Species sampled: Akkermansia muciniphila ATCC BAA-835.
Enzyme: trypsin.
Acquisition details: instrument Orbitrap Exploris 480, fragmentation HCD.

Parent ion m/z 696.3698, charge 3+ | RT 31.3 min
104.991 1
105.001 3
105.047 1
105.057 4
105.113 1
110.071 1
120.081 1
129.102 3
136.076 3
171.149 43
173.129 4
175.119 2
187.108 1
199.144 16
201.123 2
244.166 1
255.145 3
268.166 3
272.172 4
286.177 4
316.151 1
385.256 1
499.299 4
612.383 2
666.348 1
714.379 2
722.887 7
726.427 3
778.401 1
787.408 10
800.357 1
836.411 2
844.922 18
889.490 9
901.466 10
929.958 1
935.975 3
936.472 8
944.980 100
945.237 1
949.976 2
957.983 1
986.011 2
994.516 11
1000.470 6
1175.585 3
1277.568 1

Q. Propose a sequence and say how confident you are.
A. VVSLDEIRGNDYNLNIPR
Estimated confidence: confident
Close rivals: none

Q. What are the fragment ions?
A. [(136.076, "Imm-Y"), (171.149, "a2"), (173.129, "internal-SL-CO"), (175.119, "y1"), (187.108, "internal-VS"), (199.144, "b2"), (201.123, "internal-SL"), (255.145, "y2-NH3"), (268.166, "b3-H2O"), (272.172, "y2"), (286.177, "b3"), (316.151, "internal-SLD"), (385.256, "y3"), (499.299, "y4"), (612.383, "y5"), (666.348, "y11++"), (714.379, "y12-NH3++"), (722.887, "y12++"), (726.427, "y6"), (778.401, "y13-H2O++"), (787.408, "y13++"), (836.411, "y14-NH3++"), (844.922, "y14++"), (889.490, "y7"), (901.466, "y15++"), (935.975, "y16-H2O++"), (936.472, "y16-NH3++"), (944.980, "y16++"), (986.011, "y17-NH3++"), (994.516, "y17++"), (1175.585, "y10")]

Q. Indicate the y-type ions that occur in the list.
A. y1, y2, y3, y4, y5, y6, y7, y10, y11, y12, y13, y14, y15, y16 and y17.

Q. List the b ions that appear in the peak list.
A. b2 and b3.

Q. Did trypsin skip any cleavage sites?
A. 1, namely after R8.

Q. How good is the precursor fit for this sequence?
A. Expected m/z 696.3675; deviation +3.3 ppm.